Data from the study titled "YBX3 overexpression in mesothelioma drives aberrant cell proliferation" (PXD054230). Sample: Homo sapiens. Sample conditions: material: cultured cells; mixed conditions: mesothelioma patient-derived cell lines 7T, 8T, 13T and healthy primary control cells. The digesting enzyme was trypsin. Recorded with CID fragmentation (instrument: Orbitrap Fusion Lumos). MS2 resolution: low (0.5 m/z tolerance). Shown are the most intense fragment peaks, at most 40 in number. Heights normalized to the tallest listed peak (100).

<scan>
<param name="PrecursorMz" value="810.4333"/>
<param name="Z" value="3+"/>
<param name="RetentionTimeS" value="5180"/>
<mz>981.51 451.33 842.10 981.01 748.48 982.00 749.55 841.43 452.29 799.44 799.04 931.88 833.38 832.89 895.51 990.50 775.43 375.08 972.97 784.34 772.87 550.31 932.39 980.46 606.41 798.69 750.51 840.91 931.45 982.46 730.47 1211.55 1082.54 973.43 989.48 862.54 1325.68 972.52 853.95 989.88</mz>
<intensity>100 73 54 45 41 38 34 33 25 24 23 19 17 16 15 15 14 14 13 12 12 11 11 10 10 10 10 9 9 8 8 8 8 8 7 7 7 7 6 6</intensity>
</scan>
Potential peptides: no peptide assigned
Observed mass: 2428.278 Da